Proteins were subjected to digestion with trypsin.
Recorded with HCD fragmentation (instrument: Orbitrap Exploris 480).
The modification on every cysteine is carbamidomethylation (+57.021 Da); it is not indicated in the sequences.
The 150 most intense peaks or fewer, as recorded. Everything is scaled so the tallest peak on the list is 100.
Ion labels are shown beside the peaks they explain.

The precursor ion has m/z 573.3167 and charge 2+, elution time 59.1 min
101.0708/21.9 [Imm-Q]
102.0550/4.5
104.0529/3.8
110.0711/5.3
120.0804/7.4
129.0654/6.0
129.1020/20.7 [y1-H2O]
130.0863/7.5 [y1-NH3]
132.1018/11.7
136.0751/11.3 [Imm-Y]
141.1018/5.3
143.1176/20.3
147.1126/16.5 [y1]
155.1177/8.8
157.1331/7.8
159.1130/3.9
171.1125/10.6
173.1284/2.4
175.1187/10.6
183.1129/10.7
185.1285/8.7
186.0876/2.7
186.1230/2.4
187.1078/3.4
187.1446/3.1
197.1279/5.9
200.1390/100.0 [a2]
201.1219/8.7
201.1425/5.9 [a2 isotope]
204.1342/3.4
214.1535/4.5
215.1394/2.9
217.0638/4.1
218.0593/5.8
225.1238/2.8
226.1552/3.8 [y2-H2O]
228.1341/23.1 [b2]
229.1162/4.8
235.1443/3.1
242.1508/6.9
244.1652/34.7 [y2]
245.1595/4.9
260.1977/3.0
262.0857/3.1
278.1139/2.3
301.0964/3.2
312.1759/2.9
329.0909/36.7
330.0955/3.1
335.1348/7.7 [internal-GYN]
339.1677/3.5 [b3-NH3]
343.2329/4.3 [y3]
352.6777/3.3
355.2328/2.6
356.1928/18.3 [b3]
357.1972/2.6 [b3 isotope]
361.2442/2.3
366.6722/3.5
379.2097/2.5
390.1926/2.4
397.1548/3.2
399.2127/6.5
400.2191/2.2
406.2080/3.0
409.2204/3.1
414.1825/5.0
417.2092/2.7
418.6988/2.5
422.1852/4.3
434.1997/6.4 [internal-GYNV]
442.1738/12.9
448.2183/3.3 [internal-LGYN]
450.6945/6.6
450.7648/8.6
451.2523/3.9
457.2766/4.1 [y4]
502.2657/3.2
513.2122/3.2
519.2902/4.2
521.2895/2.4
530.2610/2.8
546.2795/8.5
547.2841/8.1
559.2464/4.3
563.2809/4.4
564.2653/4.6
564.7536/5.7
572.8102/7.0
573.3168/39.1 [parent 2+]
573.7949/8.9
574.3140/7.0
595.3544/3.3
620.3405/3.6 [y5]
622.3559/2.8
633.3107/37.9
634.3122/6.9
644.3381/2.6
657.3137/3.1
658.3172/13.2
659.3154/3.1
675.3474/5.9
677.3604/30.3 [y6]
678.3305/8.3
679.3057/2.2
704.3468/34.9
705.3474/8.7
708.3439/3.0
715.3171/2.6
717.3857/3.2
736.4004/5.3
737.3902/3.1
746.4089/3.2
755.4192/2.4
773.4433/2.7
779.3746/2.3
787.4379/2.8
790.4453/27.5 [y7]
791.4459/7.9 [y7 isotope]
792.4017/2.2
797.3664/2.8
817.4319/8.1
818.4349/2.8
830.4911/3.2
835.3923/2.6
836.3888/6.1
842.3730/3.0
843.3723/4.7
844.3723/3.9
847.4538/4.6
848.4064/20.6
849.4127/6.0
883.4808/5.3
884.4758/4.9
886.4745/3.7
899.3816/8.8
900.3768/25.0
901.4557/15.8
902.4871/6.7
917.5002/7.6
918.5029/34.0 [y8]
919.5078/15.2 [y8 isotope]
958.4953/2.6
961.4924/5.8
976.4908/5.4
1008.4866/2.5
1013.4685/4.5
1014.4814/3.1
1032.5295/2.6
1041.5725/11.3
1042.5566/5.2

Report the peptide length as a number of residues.
10 residues.

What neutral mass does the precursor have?
1144.619 Da, the result of (m/z minus 1.00728) times 2.

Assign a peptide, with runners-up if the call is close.
- NIQLGYNVPK | firm
Likely also present: LAIGIDSETAR, 2+, precursor 573.31. Ions: y1 = 175.1187; b2 = 185.1285; b4 = 355.2328; y5 = 563.2809; y8 = 848.4064; y9 = 961.4924; y10 = 1032.5295